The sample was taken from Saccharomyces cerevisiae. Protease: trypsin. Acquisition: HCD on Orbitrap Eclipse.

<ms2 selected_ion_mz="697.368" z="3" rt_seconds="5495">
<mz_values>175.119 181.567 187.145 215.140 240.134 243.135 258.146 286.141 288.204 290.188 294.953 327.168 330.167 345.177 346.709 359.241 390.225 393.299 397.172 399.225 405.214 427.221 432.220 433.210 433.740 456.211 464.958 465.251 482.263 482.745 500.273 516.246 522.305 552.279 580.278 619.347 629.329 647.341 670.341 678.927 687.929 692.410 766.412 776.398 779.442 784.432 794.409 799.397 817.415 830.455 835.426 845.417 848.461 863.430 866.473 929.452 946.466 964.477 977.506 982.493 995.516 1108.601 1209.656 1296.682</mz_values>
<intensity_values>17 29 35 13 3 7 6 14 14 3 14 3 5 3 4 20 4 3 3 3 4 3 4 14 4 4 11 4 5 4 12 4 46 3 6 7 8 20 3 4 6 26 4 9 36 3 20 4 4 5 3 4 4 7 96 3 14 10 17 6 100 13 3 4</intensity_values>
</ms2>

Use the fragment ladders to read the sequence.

The neutral mass is 2089.082 Da for the 3+ precursor at m/z 697.368.

The y-ion series, read from the C-terminus, with a start of 19.018 (water plus a proton):
y1 175.119: +156.101 = R
y2 288.204: +113.085 = L/I
y3 359.241: +71.037 = A
y4 522.305: +163.064 = Y
y ion 692.410: +170.105 = a gap (could be A + V, or G + L/I, in either order)
y ion 779.442: +87.032 = S
y ion 866.473: +87.031 = S
y ion 995.516: +129.043 = E
y ion 1108.601: +113.085 = L/I
y ion 1209.656: +101.055 = T
y ion 1296.682: +87.026 = S
Between the last y ion and the whole peptide (MH+): 793.41 = a gap that this step does not resolve

From the N-terminus, the b series, with one proton (1.007) as its origin:
b2 215.140: +214.133 = a gap (could be L/I + T, in either order)
b3 330.167: +115.027 = D
b ion 500.273: +170.106 = a gap (could be A + V, or G + L/I, in either order)
b ion 647.341: +147.068 = F
b ion 794.409: +147.068 = F
b ion 982.493: +188.084 = a gap (could be S + T, in either order)

Putting the steps together: [214.133]D[170.106]FFSTLESS[170.105]YALR. This is not a full sequence. Mass does not tell L from I, so L stands for either.

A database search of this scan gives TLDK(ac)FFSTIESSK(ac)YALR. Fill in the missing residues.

214.133: TL, 214.132 by calculation
170.106: K(ac), 170.106 by calculation
170.105: K(ac), 170.106 by calculation
The whole peptide comes to 2089.073 Da, against 2089.082 measured.

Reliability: 90%
Peaks accounted for: y1 175.119, a2 187.145, b2 215.140, SK(ac)-H2O internal 240.134, IE internal 243.135, SK(ac) internal 258.146, DK(ac) internal 286.141, y2 288.204, SSK(ac)-H2O internal 327.168, b3 330.167, SSK(ac) internal 345.177, y5^2 346.709, y3 359.241, y6^2 390.225, LDK(ac) internal 399.225, K(ac)YA internal 405.214, b7-H2O^2 432.220, DK(ac)F internal 433.210, y7^2 433.740, K(ac)FF internal 465.251, b4-H2O 482.263, b8-H2O^2 482.745, b4 500.273, y4 522.305, K(ac)FFS internal 552.279, DK(ac)FF internal 580.278, a5 619.347, b5-H2O 629.329, b5 647.341, y5 692.410, a6 766.412, b6-H2O 776.398, y6 779.442, b6 794.409, y7-H2O 848.461, b7-H2O 863.430, y7 866.473, b8-H2O 964.477, y8-H2O 977.506, b8 982.493, y8 995.516, y9 1108.601, y10 1209.656, y11 1296.682